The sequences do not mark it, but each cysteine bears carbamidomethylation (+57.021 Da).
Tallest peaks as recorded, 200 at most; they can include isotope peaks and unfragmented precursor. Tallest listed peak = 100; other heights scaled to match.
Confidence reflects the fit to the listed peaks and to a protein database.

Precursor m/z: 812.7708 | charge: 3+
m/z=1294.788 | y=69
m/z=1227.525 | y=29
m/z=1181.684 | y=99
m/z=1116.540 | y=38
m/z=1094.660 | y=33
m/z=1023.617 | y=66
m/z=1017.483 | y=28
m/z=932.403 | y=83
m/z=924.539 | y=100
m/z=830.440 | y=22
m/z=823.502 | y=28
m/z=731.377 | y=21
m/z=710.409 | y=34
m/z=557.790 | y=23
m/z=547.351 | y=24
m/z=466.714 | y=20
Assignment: VIEAQEDM(+15.99)PILSAVTLYSSLLK (confidence 0.90)
Modifications: oxidation on M8
Chemical formula: C109H182N24O36S
Calculated mass: 2435.2869 Da
Stretches of unproven order: V1-M8, P9-I10, S18-K22
Annotation: {"547.351": "y5", "710.409": "y6", "823.502": "y7", "924.539": "y8", "932.403": "b8", "1023.617": "y9", "1094.660": "y10", "1181.684": "y11", "1294.788": "y12"}

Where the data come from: Sample from Arabidopsis thaliana. Sample details: strain: Col-0; time: 2.5 weeks growth; medium: soil, 16 hour photoperiod. Protein digestion was performed with trypsin. The data come from Q Exactive.